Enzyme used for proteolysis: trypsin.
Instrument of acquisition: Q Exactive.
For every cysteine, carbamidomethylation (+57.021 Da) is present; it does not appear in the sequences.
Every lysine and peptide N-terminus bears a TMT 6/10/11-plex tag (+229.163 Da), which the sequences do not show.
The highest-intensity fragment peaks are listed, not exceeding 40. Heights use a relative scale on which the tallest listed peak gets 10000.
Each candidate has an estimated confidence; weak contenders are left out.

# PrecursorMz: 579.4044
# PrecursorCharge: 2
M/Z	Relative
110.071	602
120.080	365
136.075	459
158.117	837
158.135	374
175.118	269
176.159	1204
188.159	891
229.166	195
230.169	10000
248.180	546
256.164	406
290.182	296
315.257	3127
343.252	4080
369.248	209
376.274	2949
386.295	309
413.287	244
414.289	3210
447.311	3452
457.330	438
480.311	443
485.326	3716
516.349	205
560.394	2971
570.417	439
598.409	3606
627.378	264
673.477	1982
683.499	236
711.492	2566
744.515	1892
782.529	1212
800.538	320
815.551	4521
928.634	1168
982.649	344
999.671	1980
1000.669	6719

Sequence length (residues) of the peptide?
A total of 7 residues.

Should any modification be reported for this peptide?
No, none to report.

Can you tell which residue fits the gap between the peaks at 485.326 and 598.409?
The spacing of 113.083 matches leucine or isoleucine (L/I), whose residue mass is 113.084.

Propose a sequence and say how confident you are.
{"IAALLAK": "high, 99%"}

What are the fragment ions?
tag ion (230.169), y6 (815.551), b1 (343.252), b3 (485.326), b4 (598.409), y2 (447.311), b2 (414.289), a1 (315.257), y3 (560.394), y1 (376.274), b5 (711.492), y4 (673.477), y5 (744.515), b6 (782.529), a4 (570.417), a3 (457.330), internal-AAL (256.164), a2 (386.295), a5 (683.499), internal-AALL (369.248)

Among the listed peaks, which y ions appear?
y1, y2, y3, y4, y5 and y6.

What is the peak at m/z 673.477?
The peak at m/z 673.477 is y4: the last 4 residues (LLAK), charge 1+.